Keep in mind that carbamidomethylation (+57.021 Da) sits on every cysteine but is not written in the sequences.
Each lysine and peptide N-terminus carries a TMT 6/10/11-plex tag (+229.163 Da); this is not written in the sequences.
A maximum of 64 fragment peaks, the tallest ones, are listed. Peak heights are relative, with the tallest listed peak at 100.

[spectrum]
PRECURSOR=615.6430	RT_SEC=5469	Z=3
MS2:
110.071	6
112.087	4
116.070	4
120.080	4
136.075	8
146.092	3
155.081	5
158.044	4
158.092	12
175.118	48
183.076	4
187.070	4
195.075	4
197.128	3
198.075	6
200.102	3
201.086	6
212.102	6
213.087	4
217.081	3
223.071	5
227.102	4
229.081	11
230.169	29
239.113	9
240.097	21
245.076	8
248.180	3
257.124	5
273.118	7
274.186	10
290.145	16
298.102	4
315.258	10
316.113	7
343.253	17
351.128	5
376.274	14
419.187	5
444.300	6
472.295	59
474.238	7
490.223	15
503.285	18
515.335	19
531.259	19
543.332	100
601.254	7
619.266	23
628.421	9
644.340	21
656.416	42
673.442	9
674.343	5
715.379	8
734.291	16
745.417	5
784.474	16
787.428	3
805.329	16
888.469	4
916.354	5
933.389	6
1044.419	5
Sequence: IQ[Deamidated]ALQQQADEAEDR
Estimated probability: 99%
Could also be: -
Chemical formula: C73[13C]4H126N21[15N]O30; Theoretical neutral mass: 1843.9115 Da; Share of listed intensity explained: 69%; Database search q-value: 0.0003; Source protein: Tropomyosin alpha-4 chain (TPM4, P67936); Position in protein: 14-27; Observed mass: 1843.907 Da; Order taken from the database: none
Fragment matches: 543.33 is b3; 472.30 is b2; 175.12 is y1; 656.42 is b4; 230.17 is whole tag; 619.27 is y5; 515.34 is a3; 343.25 is b1; 290.15 is y2; 805.33 is y7; 784.47 is b5; 734.29 is y6; 490.22 is y4; 158.09 is y1-NH3; 315.26 is a1; 628.42 is a4; 245.08 is int(DE); 601.25 is y5-H2O; 273.12 is y2-NH3; 316.11 is int(ADE); 444.30 is a2; 201.09 is int(Q[Deamidated]A); 933.39 is y8; 1044.42 is y9-NH3; 257.12 is int(QQ); 916.35 is y8-NH3; 419.19 is y3; 112.09 is immonium R-NH3; 298.10 is int(ADE-H2O); 187.07 is int(AD); 200.10 is int(QA); 217.08 is int(DE-CO)

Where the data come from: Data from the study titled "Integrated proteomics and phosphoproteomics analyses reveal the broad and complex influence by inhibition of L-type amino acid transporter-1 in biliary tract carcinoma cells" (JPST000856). Material from Homo sapiens was analysed. Cleavage enzyme: trypsin. Note that the instrument was Q Exactive.